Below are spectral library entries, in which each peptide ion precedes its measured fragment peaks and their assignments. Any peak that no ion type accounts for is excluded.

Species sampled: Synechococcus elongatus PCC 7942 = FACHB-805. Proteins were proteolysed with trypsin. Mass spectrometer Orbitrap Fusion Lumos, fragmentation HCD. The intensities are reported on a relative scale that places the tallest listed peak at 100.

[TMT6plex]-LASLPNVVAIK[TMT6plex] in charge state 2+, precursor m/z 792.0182
211.144 (int. 2) [internal LP]
212.103 (int. 15) [internal PN]
230.171 (int. 100) [intact tag]
311.172 (int. 13) [internal PNV]
315.260 (int. 23) [a1]
325.188 (int. 2) [internal LPN]
343.255 (int. 40) [b1]
376.276 (int. 52) [y1]
386.297 (int. 8) [a2]
410.240 (int. 8) [internal PNVV]
414.292 (int. 37) [b2]
424.257 (int. 4) [internal LPNV]
473.330 (int. 21) [a3]
481.277 (int. 11) [internal PNVVA]
483.313 (int. 8) [b3-H2O]
489.360 (int. 25) [y2]
501.324 (int. 71) [b3]
560.398 (int. 40) [y3]
586.413 (int. 35) [a4]
594.360 (int. 4) [internal PNVVAI]
596.398 (int. 11) [b4-H2O]
614.408 (int. 61) [b4]
659.466 (int. 21) [y4]
758.534 (int. 9) [y5]
783.015 (int. 5) [precursor-H2O^2]
783.507 (int. 14) [precursor-NH3^2]
797.511 (int. 3) [a6]
825.503 (int. 18) [b6]
872.579 (int. 6) [y6]
896.580 (int. 5) [a7]
924.572 (int. 14) [b7]
952.603 (int. 2) [y7-NH3]
969.630 (int. 63) [y7]
1023.641 (int. 15) [b8]
1082.712 (int. 7) [y8]
1094.679 (int. 13) [b9]
1169.745 (int. 10) [y9]
1207.764 (int. 6) [b10]
1240.781 (int. 11) [y10]
Match confidence: confident, 99%